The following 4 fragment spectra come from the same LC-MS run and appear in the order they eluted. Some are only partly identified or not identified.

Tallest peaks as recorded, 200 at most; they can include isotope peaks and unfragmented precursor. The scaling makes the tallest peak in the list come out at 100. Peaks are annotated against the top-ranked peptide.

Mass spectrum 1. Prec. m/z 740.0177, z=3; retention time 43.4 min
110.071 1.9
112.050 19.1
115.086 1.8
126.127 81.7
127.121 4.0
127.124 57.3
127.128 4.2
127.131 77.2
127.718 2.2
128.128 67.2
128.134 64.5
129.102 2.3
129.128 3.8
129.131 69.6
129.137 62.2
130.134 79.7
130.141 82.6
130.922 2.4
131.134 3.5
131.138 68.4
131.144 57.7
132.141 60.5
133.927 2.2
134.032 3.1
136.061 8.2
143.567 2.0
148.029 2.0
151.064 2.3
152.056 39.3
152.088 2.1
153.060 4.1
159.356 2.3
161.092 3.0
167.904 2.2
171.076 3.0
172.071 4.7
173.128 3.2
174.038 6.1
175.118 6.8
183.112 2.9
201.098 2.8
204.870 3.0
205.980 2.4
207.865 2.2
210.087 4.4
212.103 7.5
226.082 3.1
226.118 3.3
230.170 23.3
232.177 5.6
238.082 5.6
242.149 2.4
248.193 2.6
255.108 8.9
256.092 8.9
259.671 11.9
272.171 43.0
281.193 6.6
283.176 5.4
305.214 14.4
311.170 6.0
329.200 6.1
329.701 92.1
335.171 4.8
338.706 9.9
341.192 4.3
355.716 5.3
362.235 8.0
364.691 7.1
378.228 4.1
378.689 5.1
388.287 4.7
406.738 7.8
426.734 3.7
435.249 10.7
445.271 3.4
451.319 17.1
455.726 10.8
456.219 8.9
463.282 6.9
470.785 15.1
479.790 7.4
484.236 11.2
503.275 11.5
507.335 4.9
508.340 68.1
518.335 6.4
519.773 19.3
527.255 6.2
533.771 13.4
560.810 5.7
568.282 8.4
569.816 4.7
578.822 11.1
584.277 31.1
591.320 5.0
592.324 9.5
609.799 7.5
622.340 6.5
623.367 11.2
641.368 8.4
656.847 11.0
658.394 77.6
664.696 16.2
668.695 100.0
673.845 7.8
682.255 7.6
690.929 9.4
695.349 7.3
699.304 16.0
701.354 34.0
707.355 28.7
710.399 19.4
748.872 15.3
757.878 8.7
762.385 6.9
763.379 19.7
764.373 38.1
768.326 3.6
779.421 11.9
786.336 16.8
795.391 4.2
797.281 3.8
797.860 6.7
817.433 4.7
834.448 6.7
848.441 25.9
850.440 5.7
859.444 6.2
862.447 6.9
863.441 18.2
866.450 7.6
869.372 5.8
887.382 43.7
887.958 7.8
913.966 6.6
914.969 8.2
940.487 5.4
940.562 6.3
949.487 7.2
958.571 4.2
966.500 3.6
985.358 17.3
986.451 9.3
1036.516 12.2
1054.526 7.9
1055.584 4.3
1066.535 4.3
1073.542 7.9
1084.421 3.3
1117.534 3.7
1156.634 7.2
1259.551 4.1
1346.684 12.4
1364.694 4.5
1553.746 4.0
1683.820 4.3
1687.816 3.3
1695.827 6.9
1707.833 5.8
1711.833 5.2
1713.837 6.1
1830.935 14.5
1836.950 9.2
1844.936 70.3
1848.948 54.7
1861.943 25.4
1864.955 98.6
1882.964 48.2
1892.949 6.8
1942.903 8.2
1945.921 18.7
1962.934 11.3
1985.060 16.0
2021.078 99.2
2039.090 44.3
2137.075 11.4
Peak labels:
y1	451.319
y2	508.340
y3	623.367
y4	710.399
b1	362.235
b2	518.335
b2++	259.671
b4++	378.689
b6++	455.726
b7++	484.236
b8	1066.535
b8++	533.771
y5-H3PO4	779.421
y6-H3PO4	866.450
y8-H3PO4	1054.526
y12-H3PO4	1364.694
b4-H3PO4	658.394
b4-H3PO4++	329.701
b5-H3PO4++	378.228
b6-H3PO4++	406.738
b7-H3PO4++	435.249
b9-H3PO4	1055.584
b9-H2O++	568.282
b10-H3PO4	1156.634
b10-H3PO4++	578.822
b11-H3PO4++	622.340
precursor-H3PO4+++	707.355
internal-PGG	212.103
internal-PGGV	311.170
whole tag	305.214
reporter ion	126.127
reporter ion	127.121
reporter ion	127.124
reporter ion	127.128
reporter ion	127.131
reporter ion	128.128
reporter ion	128.134
reporter ion	129.128
reporter ion	129.131
reporter ion	129.137
reporter ion	130.134
reporter ion	130.141
reporter ion	131.134
reporter ion	131.138
reporter ion	131.144
reporter ion	132.141
Best candidate: [TMTpro]-GRAS[Phospho]PGGVSTSS[Phospho]SDGK[TMTpro]
Estimated probability: 90%
Could also be: [TMTpro]-GRAS[Phospho]PGGVSTS[Phospho]SSDGK[TMTpro], probability 5%
Too few site-determining ions to place the modification firmly.
Residues the ladder does not order: A3-S4, P5-G6, S9-S12

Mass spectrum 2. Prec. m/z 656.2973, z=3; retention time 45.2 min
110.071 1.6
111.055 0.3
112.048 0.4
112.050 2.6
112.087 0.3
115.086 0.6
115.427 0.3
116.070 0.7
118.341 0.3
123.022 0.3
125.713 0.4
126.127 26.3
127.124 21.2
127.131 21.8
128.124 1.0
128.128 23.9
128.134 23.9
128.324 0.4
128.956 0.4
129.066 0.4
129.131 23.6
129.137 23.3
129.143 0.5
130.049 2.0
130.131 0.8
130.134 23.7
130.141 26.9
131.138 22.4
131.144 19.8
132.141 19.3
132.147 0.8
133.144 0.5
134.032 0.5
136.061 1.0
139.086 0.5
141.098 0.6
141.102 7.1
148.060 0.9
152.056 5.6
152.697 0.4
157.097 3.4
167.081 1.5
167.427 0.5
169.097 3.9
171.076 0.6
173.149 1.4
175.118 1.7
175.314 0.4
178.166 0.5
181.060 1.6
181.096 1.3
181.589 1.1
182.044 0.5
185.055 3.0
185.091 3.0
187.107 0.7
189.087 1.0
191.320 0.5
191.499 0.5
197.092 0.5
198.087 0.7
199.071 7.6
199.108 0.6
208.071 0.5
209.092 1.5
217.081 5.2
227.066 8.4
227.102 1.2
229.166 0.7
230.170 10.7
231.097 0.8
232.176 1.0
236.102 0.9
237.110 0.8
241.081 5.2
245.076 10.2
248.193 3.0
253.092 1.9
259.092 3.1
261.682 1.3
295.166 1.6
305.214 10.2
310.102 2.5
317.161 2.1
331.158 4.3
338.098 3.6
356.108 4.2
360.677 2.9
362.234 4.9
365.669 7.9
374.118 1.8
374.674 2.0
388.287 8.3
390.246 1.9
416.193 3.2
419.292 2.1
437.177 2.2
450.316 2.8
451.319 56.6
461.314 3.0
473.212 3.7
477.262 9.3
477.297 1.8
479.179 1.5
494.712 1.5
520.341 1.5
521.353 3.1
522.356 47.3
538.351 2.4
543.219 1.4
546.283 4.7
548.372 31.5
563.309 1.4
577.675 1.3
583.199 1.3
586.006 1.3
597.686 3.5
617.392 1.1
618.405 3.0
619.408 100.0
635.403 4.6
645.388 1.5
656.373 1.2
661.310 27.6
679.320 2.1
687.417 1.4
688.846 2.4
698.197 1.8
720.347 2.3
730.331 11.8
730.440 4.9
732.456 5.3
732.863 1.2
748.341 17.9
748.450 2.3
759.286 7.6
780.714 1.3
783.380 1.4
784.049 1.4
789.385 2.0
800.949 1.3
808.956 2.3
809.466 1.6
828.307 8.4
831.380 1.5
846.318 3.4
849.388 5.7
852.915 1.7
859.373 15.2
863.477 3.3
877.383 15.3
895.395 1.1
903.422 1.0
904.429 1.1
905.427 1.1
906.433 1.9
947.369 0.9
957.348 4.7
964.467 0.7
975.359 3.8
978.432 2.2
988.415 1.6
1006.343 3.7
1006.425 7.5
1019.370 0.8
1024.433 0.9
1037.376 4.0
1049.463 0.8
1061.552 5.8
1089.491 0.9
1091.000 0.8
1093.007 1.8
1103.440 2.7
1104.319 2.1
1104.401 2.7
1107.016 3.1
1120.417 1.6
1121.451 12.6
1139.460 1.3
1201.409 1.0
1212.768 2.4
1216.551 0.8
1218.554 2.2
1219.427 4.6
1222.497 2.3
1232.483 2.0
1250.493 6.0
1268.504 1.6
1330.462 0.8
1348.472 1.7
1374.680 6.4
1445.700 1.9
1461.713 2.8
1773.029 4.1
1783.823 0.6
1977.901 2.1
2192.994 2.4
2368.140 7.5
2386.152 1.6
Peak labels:
y1	451.319
y2	522.356
y2++	261.682
y3	619.408
y4	748.450
y5	863.477
b1	362.234
b2	477.262
b4	759.286
b5	846.318
b6	975.359
b7	1104.401
b8	1219.427
b9	1348.472
y4-H2O	730.440
b3-H3PO4	546.283
b4-H3PO4	661.310
b5-H3PO4	748.341
b5-H2O	828.307
b6-H3PO4	877.383
b6-H2O	957.348
b7-H3PO4	1006.425
b8-H3PO4	1121.451
b8-H2O	1201.409
b9-H3PO4	1250.493
b9-H2O	1330.462
a6	947.369
internal-PA-CO	141.102
internal-PA	169.097
internal-SE-CO	189.087
internal-SE-H2O	199.071
internal-EP-CO	199.108
internal-EP-H2O	209.092
internal-SE	217.081
internal-ED-H2O	227.066
internal-EP	227.102
internal-EE-CO	231.097
internal-EE-H2O	241.081
internal-ED	245.076
internal-EE	259.092
internal-EED-H2O	356.108
internal-EED	374.118
whole tag	305.214
reporter ion	126.127
reporter ion	127.124
reporter ion	127.131
reporter ion	128.124
reporter ion	128.128
reporter ion	128.134
reporter ion	129.131
reporter ion	129.137
reporter ion	129.143
reporter ion	130.131
reporter ion	130.134
reporter ion	130.141
reporter ion	131.138
reporter ion	131.144
reporter ion	132.141
reporter ion	132.147
reporter ion	133.144
Best candidate: [TMTpro]-GDS[Phospho]DSEEDEPAK[TMTpro]
Estimated probability: 99%
Could also be: nothing close
Residues the ladder does not order: S3-D4

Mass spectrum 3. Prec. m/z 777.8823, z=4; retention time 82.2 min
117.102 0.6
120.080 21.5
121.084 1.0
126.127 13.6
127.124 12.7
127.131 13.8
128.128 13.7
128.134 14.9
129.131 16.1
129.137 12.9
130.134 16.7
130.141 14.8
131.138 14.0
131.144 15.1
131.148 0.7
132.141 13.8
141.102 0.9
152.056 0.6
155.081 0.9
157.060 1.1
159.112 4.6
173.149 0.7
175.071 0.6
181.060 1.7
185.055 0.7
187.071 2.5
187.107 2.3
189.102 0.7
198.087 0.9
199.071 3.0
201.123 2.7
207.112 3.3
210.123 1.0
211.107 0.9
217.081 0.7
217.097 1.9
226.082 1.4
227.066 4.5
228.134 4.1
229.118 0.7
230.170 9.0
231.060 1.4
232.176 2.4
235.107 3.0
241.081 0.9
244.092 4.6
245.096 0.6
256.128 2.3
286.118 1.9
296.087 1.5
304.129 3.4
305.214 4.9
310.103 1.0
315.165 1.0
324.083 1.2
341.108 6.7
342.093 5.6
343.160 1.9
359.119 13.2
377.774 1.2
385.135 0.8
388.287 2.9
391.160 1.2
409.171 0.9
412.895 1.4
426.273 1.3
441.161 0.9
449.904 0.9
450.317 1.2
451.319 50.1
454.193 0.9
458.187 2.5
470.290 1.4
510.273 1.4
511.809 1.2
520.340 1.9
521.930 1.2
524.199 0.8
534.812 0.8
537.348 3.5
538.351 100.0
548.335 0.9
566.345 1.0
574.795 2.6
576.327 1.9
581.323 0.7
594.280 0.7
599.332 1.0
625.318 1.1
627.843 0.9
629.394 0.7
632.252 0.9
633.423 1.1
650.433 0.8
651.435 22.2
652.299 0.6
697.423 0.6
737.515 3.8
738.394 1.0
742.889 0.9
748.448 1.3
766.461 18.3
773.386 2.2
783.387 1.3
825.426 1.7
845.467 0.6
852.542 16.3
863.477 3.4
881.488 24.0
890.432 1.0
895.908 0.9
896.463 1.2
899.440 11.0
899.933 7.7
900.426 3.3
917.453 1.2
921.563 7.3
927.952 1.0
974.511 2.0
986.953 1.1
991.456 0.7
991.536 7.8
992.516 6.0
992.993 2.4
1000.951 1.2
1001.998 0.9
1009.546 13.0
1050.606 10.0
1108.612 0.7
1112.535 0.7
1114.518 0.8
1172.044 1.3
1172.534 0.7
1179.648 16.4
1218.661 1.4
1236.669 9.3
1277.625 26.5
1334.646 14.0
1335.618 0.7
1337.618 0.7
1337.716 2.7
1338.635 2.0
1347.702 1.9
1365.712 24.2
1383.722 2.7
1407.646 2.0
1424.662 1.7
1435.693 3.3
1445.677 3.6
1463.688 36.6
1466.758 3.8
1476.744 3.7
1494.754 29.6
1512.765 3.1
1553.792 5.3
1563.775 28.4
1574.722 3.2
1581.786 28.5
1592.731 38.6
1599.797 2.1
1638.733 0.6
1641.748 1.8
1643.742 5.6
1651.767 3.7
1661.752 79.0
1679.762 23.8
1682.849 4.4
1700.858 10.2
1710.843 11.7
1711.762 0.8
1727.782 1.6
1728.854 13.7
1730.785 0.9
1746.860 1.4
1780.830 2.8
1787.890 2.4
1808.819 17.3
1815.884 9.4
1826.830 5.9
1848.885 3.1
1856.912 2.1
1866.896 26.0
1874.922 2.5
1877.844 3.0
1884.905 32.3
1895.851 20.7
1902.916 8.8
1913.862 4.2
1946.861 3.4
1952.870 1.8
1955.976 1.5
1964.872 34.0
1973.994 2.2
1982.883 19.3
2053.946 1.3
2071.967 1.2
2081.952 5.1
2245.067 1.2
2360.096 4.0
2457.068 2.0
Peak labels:
y1	451.319
y2	538.351
y3	651.435
y4	766.461
y5	881.488
y6	1009.546
y7	1108.612
b1	737.515
b2	852.542
b3++	510.273
b4++	574.795
b5	1277.625
b6	1334.646
b7	1463.688
b8	1592.731
b9	1679.762
b10	1826.830
b11	1913.862
b12++	1000.951
b14++	1114.518
y2-H2O	520.340
y3-H2O	633.423
y4-H2O	748.448
y5-H2O	863.477
y6-NH3	992.516
y16-H2O	2071.967
b3-H3PO4	921.563
b4-H3PO4	1050.606
b5-H3PO4	1179.648
b6-H3PO4	1236.669
b7-H3PO4	1365.712
b7-H2O	1445.677
b8-H3PO4	1494.754
b8-H2O	1574.722
b9-H3PO4	1581.786
b9-H2O	1661.752
b10-H3PO4	1728.854
b10-H2O	1808.819
b11-H3PO4	1815.884
b11-H2O	1895.851
b12-H3PO4	1902.916
b12-H2O	1982.883
b13-H2O	2081.952
b15-H3PO4	2245.067
b16-H3PO4	2360.096
a3	991.536
a7	1435.693
a9	1651.767
internal-SS-H2O	157.060
internal-SV-CO	159.112
internal-SS	175.071
internal-EG	187.071
internal-SV	187.107
internal-ES-H2O	199.071
internal-LS	201.123
internal-SF-CO	207.112
internal-ES	217.081
internal-SF-H2O	217.097
internal-VQ	228.134
internal-DL	229.118
internal-DD	231.060
internal-SF	235.107
internal-QD	244.092
internal-SVQ	315.165
internal-VQD	343.160
internal-QDD	359.119
internal-SFSS	409.171
internal-VQDD	458.187
imm. F	120.080
whole tag	305.214
reporter ion	126.127
reporter ion	127.124
reporter ion	127.131
reporter ion	128.128
reporter ion	128.134
reporter ion	129.131
reporter ion	129.137
reporter ion	130.134
reporter ion	130.141
reporter ion	131.138
reporter ion	131.144
reporter ion	131.148
reporter ion	132.141
imm. F M+1	121.084
internal-QD M+1	245.096
Best candidate: [TMTpro]-K[TMTpro]DS[Phospho]EEGEESFSSVQDDLSK[TMTpro]
Estimated probability: 99%
Could also be: nothing close
Residues the ladder does not order: none

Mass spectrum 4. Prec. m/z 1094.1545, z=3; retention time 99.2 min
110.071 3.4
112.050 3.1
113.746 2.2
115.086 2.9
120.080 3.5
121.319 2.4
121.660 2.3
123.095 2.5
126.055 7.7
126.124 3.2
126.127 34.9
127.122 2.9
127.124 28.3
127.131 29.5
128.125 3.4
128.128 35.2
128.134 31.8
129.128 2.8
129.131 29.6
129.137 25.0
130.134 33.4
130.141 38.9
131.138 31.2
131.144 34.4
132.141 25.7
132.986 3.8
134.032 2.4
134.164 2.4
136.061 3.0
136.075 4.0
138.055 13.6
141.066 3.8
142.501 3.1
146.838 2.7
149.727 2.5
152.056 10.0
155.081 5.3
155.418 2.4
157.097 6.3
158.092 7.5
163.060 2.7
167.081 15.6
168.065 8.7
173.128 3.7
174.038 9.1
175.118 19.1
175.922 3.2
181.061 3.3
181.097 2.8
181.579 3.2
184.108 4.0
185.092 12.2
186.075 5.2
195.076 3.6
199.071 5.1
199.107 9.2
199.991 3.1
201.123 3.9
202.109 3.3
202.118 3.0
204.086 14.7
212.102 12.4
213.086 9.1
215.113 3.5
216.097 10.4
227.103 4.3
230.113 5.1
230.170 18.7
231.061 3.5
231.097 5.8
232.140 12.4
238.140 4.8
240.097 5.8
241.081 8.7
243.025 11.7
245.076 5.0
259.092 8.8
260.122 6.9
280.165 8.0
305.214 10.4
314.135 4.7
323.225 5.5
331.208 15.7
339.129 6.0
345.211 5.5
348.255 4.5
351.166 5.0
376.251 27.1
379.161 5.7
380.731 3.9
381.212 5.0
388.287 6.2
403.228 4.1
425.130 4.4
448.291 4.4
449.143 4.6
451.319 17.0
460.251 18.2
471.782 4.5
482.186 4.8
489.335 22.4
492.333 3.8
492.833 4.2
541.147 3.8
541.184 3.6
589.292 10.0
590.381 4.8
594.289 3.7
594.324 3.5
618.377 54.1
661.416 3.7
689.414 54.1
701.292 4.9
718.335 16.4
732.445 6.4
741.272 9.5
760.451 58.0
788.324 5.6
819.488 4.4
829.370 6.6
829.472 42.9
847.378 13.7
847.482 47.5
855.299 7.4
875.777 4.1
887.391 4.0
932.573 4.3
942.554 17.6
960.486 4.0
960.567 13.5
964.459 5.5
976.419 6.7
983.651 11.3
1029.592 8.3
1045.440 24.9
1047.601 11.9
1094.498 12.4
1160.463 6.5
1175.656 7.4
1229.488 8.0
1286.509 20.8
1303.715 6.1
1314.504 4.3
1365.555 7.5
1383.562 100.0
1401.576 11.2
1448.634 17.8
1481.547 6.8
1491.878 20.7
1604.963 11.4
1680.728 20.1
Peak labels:
y1	175.118
y2	232.140
y3	331.208
y4	460.251
y5	589.292
y6	718.335
y7	847.378
y8	976.419
b1	376.251
b2	489.335
b3	618.377
b4	689.414
b5	760.451
b6	847.482
b7	960.567
b8	1047.601
b9	1175.656
b10	1303.715
y1-NH3	158.092
y2-NH3	215.113
y7-H2O	829.370
y9-H3PO4	1045.440
y10-H3PO4	1160.463
y13-H3PO4	1401.576
y13-H2O	1481.547
y13-H3PO4++	701.292
y13-H2O++	741.272
b6-H2O	829.472
b7-H2O	942.554
b8-H2O	1029.592
a1	348.255
a3	590.381
a4	661.416
a6	819.488
a7	932.573
internal-PG	155.081
internal-VG	157.097
internal-PS-H2O	167.081
internal-SL-CO	173.128
internal-PS	185.092
internal-SL	201.123
internal-AAS-H2O	212.102
internal-SQ	216.097
internal-AAS	230.113
internal-EE-CO	231.097
internal-EE-H2O	241.081
internal-EE	259.092
whole tag	305.214
reporter ion	126.124
reporter ion	126.127
reporter ion	127.122
reporter ion	127.124
reporter ion	127.131
reporter ion	128.125
reporter ion	128.128
reporter ion	128.134
reporter ion	129.128
reporter ion	129.131
reporter ion	129.137
reporter ion	130.134
reporter ion	130.141
reporter ion	131.138
reporter ion	131.144
reporter ion	132.141
Best candidate: [TMTpro]-ALEAASLSQQT[Phospho]PSLPGSDS[Phospho]EEEEEVGR
Estimated probability: 45%
Could also be: [TMTpro]-ALEAASLSQQTPS[Phospho]LPGSDS[Phospho]EEEEEVGR, probability 40%; [TMTpro]-ALEAASLSQQTPSLPGS[Phospho]DS[Phospho]EEEEEVGR, probability 15%
Too few site-determining ions to place the modification firmly.

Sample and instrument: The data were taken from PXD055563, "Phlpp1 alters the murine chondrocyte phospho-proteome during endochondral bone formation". The sample was taken from Mus musculus. Recorded for this sample: material: chondrocytes; extract: phosphopeptide enriched (Fe-NTA); fraction: 01. The proteins underwent trypsin digestion. Instrument of acquisition: Orbitrap Fusion Lumos.